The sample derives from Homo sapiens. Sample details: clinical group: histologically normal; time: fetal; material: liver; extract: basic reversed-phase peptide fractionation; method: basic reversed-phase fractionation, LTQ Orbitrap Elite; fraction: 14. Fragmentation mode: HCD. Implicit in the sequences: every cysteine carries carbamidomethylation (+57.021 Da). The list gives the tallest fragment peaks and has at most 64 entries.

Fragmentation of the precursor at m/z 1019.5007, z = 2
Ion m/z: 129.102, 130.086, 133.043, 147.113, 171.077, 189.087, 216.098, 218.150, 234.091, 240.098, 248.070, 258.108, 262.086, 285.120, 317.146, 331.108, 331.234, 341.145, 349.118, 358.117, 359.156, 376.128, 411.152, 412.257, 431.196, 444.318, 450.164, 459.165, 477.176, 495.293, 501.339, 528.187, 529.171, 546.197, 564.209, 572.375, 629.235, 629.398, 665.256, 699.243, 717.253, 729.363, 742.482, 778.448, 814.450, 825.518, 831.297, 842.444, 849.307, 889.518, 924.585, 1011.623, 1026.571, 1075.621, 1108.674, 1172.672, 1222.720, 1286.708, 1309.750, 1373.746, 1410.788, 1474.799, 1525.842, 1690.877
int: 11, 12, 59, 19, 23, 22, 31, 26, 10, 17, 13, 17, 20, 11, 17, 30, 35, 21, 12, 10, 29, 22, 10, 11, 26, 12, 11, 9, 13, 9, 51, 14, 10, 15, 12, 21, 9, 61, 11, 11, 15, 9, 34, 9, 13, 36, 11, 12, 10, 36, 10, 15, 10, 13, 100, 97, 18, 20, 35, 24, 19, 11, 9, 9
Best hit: TSCTNTSNPSVM(+15.99)LGAGLLAK, probability 0.99
Modifications: oxidation on M12 | Chemical formula: C83H144N24O31S2 | Error: -0.1 ppm | Observed mass: 2036.987 Da
Peaks accounted for:
y12-CH4SO 1108.674
y12 1172.672
y7 629.398
Imm-C(cam) 133.043
y5 501.339
y9-CH4SO 825.518
y9 889.518
y3 331.234
y14-CH4SO 1309.750
y8 742.482
TN internal 216.098
b3-H2O 331.108
PSVM(+15.99) internal 431.196
y2 218.150
y14 1373.746
b2-H2O 171.077
CTN internal 376.128
b2 189.087
y6 572.375
CT internal 262.086
y13 1286.708
y1 147.113
y15-CH4SO 1410.788
y13-CH4SO 1222.720
TNT internal 317.146
y11-CH4SO 1011.623
b5-H2O 546.197
y11 1075.621
CTNT internal 477.176
SC internal 248.070
b3 349.118
y4 444.318
y1-NH3 130.086
b5 564.209
b4 450.164
y1-H2O 129.102
b6 665.256
y15 1474.799
CT-CO internal 234.091
y10-CH4SO 924.585
b8-NH3 849.307
CTN-H2O internal 358.117